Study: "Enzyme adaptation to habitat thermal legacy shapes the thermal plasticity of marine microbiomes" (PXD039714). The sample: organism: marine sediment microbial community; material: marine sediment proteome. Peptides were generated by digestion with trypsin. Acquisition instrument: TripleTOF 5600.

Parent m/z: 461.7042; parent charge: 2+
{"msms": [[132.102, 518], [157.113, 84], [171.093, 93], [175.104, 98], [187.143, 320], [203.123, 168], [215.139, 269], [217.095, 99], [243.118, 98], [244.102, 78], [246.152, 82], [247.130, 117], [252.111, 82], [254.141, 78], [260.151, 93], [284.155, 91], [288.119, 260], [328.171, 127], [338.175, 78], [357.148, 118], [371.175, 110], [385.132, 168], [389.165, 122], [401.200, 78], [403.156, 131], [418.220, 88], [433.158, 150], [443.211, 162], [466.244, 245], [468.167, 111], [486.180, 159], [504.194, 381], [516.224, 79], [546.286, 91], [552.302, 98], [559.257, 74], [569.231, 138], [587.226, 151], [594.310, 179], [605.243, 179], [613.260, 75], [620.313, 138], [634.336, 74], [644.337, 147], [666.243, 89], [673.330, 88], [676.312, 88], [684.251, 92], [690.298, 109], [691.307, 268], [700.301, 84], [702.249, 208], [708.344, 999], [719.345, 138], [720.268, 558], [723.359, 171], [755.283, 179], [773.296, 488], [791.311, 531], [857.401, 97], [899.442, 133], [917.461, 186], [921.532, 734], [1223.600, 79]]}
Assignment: TGETDTDAI
Conf.: 0.99
Chemical formula: C36H59N9O19 | Error: +1.2 ppm | Matched intensity: 33% | Cleavages seen: 6 of 8 | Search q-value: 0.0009
Marked peaks:
mz,ion
720.27,b7+
791.31,b8+
132.10,y1+
773.30,b8-H2O+
504.19,b5+
288.12,b3+
702.25,b7-H2O+
605.24,b6+
486.18,b5-H2O+
587.23,b6-H2O+
433.16,internal-TDTD
389.17,b4+
516.22,y5-H2O+
401.20,y4-H2O+